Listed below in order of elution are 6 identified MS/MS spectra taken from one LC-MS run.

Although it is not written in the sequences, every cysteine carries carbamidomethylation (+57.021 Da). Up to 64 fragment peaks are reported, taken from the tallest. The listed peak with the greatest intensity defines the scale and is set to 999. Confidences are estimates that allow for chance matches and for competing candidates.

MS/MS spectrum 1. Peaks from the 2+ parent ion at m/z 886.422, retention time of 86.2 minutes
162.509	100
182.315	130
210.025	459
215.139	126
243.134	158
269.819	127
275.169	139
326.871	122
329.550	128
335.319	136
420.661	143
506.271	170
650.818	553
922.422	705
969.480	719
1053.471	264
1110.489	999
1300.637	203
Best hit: ELNDPSFPHTMDIGAK
P(correct): 0.90
Calculated mass: 1770.8247 Da | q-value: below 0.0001 | Observed mass: 1770.829 Da
Fragment assignments: a2 215.139 | b2 243.134 | y3 275.169 | y12 2+ 650.818 | y9 969.480 | y12 1300.637

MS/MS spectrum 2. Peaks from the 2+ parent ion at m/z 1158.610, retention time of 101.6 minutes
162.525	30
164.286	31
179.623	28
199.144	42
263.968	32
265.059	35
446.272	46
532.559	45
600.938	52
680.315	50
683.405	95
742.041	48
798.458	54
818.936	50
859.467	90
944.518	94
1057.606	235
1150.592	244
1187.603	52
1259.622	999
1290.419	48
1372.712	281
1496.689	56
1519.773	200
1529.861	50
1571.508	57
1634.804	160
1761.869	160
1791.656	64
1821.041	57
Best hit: VVLDKQNFLPSESAGGVELSAR
P(correct): 0.90
Calculated mass: 2315.2121 Da | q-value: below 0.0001 | Observed mass: 2315.205 Da
Fragment assignments: b2 199.144 | y4 446.272 | b6 683.405 | y9 859.467 | b8 944.518 | b9 1057.606 | y13 1259.622 | y14 1372.712 | y15 1519.773 | y17 1761.869

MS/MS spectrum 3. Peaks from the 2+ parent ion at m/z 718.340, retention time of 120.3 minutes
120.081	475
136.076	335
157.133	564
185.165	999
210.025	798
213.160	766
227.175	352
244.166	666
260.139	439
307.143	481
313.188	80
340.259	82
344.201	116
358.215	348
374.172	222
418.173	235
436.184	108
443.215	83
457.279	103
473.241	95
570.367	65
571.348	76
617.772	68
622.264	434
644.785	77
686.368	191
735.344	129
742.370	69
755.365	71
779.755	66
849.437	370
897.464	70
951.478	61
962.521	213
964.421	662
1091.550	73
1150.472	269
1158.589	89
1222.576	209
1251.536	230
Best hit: IATWNDLWECK
P(correct): 0.99
Calculated mass: 1434.6602 Da | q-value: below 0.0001 | Observed mass: 1434.665 Da
Fragment assignments: a2 157.133 | y2 307.143 | y3-H2O 418.173 | y3 436.184 | y9-NH3 2+ 617.772 | y4 622.264 | y5 735.344 | y7 964.421 | y9 1251.536

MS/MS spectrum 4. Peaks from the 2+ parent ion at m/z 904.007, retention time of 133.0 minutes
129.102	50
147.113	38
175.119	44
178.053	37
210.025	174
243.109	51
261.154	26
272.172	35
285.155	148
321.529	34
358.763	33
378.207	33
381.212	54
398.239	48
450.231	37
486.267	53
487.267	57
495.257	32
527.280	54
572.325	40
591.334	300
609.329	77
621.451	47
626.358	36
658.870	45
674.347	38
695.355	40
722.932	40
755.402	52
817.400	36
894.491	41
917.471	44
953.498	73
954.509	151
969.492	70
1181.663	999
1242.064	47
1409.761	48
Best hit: GLNIEVPPSVNLTIGQR
P(correct): 0.90
Calculated mass: 1805.9999 Da | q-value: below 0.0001 | Observed mass: 1805.999 Da
Fragment assignments: y1 175.119 | b3 285.155 | b4-NH3 381.212 | b4 398.239 | internal PPSVN 495.257 | b5 527.280 | y11 2+ 591.334 | b6-NH3 609.329 | y11 1181.663 | y13 1409.761

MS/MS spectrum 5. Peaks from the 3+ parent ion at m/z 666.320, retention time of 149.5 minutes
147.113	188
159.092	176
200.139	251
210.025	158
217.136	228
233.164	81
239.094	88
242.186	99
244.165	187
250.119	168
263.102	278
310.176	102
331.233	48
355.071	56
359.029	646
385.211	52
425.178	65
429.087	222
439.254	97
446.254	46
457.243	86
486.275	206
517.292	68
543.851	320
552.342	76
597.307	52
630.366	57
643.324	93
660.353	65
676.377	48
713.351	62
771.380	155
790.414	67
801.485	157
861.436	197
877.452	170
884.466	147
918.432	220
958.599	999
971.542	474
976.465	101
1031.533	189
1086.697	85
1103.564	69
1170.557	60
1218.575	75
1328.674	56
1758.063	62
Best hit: NYFFLGSYQSCIGEALK
P(correct): 0.90
Calculated mass: 1995.9400 Da | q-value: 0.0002 | Observed mass: 1995.938 Da
Fragment assignments: y1 147.113 | y2-H2O 242.186 | a2 250.119 | y3 331.233 | b3 425.178 | y5 517.292 | y13 2+ 713.351 | y7 790.414 | y8 877.452

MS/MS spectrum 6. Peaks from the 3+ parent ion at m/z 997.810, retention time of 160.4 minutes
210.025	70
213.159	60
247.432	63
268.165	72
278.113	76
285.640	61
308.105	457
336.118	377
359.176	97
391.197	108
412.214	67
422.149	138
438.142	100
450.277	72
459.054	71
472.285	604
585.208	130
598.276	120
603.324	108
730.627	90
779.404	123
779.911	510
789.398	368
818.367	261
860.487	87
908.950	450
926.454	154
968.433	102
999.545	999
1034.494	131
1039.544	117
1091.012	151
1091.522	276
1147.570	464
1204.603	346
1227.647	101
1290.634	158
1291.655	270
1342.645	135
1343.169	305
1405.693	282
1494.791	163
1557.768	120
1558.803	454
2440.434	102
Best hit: FCNYLINSYPADKGDSFPIWMPISR
P(correct): 0.90
Calculated mass: 2990.4095 Da | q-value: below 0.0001 | Observed mass: 2990.408 Da
Fragment assignments: internal NY 278.113 | b2 308.105 | internal NYL 391.197 | internal PADK 412.214 | b3 422.149 | internal CNY 438.142 | y4 472.285 | b4 585.208 | y5 603.324 | y6 789.398 | y16 2+ 908.950 | y8 999.545 | y19 2+ 1091.012 | y19 2+ 13C 1091.522 | y20 2+ 1147.570 | y23 2+ 1342.645 | y12 1405.693

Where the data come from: Taxon: Caenorhabditis elegans. About 4000 worms per sample lysed with a TissueLyser II, in-solution tryptic digestion, micro-SPE clean-up, LC-MS/MS on a Q Exactive. Experimental condition: material: whole worms; extract: tryptic digest of worm lysate. Cleavage enzyme: trypsin. Instrument = Q Exactive.